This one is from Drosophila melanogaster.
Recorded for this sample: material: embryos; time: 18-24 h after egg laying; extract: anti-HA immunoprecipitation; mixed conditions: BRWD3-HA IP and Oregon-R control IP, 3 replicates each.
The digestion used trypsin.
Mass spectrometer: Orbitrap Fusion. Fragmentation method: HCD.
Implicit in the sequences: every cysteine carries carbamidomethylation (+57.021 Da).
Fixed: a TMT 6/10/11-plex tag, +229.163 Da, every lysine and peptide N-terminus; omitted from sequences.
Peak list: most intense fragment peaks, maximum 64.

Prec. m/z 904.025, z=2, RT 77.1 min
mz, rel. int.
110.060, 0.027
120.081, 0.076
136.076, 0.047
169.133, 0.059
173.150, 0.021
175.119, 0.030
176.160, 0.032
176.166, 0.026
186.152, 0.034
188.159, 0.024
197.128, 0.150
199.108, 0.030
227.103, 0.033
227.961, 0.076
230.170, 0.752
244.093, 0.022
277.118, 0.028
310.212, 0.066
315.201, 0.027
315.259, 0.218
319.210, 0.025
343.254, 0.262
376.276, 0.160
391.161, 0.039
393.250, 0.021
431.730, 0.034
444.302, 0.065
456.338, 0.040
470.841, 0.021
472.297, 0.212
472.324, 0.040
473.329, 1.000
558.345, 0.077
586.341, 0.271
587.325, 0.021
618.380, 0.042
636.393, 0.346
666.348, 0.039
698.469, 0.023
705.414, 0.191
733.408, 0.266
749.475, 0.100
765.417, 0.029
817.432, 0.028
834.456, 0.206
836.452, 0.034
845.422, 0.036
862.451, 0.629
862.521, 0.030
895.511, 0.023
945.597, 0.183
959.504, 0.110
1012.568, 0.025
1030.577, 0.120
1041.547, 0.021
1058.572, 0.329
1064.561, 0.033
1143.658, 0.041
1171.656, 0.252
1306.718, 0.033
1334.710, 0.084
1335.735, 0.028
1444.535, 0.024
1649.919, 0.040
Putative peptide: IENFEPVIYPK - confident, 99%
Mods: only the fixed ones
Chemical formula: C81[13C]8H137N15[15N]2O22
Calculated mass: 1806.0333 Da
Explained intensity: 89%
Bond coverage: 10 of 10
From protein: Gelsolin (Gel, Q07171)
Observed mass: 1806.035 Da
Order taken from the database: none
Labelled peaks: 473.329: y2; 230.170: cleaved tag; 862.451: b5; 636.393: y3; 1058.572: b7; 586.341: b3; 733.408: b4; 343.254: b1; 1171.656: b8; 315.259: a1; 472.297: b2; 834.456: a5; 705.414: a4; 945.597: y6; 376.276: y1; 197.128: internal-PV; 1030.577: a7; 959.504: b6; 749.475: y4; 1334.710: b9; 558.345: a3; 120.081: imm F; 310.212: internal-PVI; 444.302: a2; 169.133: internal-PV-CO; 136.076: imm Y; 618.380: y3-H2O; 1143.658: a8; 391.161: internal-ENF; 845.422: b5-NH3; 1306.718: a9; 227.103: internal-EP; 199.108: internal-EP-CO; 277.118: internal-FE; 895.511: parent-NH3++; 244.093: internal-EN; 1041.547: b7-NH3